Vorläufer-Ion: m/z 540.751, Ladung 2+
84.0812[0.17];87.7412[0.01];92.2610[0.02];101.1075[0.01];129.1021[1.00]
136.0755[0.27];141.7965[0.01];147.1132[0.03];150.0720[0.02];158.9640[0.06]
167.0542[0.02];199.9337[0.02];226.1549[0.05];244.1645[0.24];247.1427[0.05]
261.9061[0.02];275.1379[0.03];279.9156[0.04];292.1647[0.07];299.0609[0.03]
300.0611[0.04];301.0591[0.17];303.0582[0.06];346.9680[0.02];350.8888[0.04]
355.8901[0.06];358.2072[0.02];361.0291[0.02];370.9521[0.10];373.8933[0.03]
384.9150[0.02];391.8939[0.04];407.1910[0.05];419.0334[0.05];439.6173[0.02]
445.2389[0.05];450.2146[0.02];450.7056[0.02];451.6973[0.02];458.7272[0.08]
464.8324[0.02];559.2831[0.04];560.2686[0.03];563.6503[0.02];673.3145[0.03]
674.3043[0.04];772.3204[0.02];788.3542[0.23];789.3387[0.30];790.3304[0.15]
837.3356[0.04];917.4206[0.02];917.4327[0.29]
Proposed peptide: YKDN(deam)NSNPK, toss-up; alternatively YKDNN(deam)SNPK, toss-up
Same sequence; the site is what is uncertain.
Source protein: Conserved repeat domain protein (Fjoh_3952, A5FCV7)
Peak annotations for the first candidate:
84.0812[0.17] (Imm-K-17);87.7412[0.01] (?);92.2610[0.02] (?);101.1075[0.01] (Imm-K);129.1021[1.00] (y1-18)
136.0755[0.27] (Imm-Y);141.7965[0.01] (?);147.1132[0.03] (y1);150.0720[0.02] (?);158.9640[0.06] (?)
167.0542[0.02] (?);199.9337[0.02] (?);226.1549[0.05] (y2-18);244.1645[0.24] (y2);247.1427[0.05] (?)
261.9061[0.02] (?);275.1379[0.03] (b2-17);279.9156[0.04] (?);292.1647[0.07] (b2);299.0609[0.03] (?)
300.0611[0.04] (?);301.0591[0.17] (?);303.0582[0.06] (?);346.9680[0.02] (?);350.8888[0.04] (?)
355.8901[0.06] (?);358.2072[0.02] (y3);361.0291[0.02] (?);370.9521[0.10] (?);373.8933[0.03] (?)
384.9150[0.02] (?);391.8939[0.04] (?);407.1910[0.05] (b3);419.0334[0.05] (?);439.6173[0.02] (?)
445.2389[0.05] (y4);450.2146[0.02] (y8-18^2);450.7056[0.02] (y8-17^2);451.6973[0.02] (?);458.7272[0.08] (?)
464.8324[0.02] (?);559.2831[0.04] (y5);560.2686[0.03] (?);563.6503[0.02] (?);673.3145[0.03] (?)
674.3043[0.04] (y6);772.3204[0.02] (?);788.3542[0.23] (?);789.3387[0.30] (y7);790.3304[0.15] (?)
837.3356[0.04] (b7);917.4206[0.02] (?);917.4327[0.29] (y8)

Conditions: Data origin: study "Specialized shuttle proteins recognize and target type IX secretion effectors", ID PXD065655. Taxonomy: Flavobacterium johnsoniae. Conditions of this sample: strain: CJ1827 (streptomycin-resistant derivative of ATCC 17061); material: cell lysate; medium: Casitone Yeast Extract (CYE); extract: anti-GFP co-immunoprecipitation after DSSO cross-linking. Protease for the digest: trypsin. The data come from Q Exactive Plus. Charge deconvolution was applied to those fragments whose charge was readable.